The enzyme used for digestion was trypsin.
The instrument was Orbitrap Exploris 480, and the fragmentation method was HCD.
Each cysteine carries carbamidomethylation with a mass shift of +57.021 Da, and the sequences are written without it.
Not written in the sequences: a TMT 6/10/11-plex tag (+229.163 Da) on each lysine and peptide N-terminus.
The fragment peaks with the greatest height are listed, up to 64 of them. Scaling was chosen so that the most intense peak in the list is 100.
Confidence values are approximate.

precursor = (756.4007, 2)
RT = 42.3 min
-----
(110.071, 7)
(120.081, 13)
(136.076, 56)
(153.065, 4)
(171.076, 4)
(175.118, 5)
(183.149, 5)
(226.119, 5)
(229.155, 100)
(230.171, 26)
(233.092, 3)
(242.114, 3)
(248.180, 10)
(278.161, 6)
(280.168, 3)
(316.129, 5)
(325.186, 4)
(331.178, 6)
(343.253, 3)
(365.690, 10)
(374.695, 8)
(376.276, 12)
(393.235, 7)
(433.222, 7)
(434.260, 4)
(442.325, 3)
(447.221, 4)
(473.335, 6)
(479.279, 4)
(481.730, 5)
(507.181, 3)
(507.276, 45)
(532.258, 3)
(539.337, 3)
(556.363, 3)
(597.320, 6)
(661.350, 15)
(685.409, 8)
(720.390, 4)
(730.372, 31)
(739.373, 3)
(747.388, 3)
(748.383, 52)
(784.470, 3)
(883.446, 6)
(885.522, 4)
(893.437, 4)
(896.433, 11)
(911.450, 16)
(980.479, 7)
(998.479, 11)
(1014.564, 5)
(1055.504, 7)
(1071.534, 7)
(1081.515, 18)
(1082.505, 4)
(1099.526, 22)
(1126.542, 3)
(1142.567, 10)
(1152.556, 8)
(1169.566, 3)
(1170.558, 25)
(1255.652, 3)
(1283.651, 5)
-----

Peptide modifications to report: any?
Modifications to report: none.

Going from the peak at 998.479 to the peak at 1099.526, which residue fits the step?
A gap of 101.047 fits threonine (T), residue mass 101.048.

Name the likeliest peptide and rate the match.
YNPGSYSTAIPL, probability 99%

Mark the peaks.
136.08 immonium Y, 229.16 y2, 230.17 tag ion, 242.11 internal PGS, 393.24 b1, 479.28 a2, 507.28 b2, 661.35 b4, 720.39 a5, 730.37 b5-H2O, 748.38 b5, 883.45 a6, 893.44 b6-H2O, 911.45 b6, 998.48 b7, 1071.53 a8, 1081.52 b8-H2O, 1082.51 b8-NH3, 1099.53 b8, 1142.57 a9, 1152.56 b9-H2O, 1170.56 b9, 1255.65 a10, 1283.65 b10

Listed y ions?
y2.

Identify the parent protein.
Retinol-binding protein 3 (RBP3, P10745), residues 784 to 795.

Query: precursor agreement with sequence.
The calculated m/z comes out at 756.4008, for an error of -0.1 ppm.

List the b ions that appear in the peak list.
b1, b2, b4, b5, b6, b7, b8, b9 and b10.